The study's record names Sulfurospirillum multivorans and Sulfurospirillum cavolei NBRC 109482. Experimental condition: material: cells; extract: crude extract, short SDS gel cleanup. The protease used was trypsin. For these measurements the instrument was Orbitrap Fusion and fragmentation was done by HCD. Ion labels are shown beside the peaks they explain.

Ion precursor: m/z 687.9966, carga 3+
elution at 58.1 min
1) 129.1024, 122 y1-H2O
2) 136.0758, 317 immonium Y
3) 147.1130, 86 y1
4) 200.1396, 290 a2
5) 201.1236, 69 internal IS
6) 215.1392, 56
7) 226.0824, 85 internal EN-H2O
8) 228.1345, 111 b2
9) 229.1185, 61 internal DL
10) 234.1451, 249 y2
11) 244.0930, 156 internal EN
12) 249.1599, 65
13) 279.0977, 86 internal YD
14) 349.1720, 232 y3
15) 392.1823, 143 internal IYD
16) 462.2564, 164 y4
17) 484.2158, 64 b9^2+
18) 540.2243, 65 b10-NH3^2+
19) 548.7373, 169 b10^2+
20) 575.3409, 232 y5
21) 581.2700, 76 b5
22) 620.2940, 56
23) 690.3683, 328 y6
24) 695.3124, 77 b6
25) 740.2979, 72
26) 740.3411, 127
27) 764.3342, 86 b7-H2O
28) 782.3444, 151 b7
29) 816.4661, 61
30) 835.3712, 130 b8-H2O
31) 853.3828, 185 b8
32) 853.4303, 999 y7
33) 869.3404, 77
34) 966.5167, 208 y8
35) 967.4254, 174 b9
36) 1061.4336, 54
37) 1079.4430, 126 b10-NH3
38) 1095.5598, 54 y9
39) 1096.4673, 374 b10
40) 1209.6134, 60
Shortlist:
  NISHENSANEIYDLLDSK (prob. 0.99)
Modified residues: none; Formula: C87H136N24O34; Backbone bonds with an ion: 14 of 17; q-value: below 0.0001; Protein match: NADPH-dependent 7-cyano-7-deazaguanine reductase (queF, A0AA86AIZ1); Protein positions: 79-96; Protein's organism: Sulfurospirillum multivorans; Precursor neutral mass: 2060.968 Da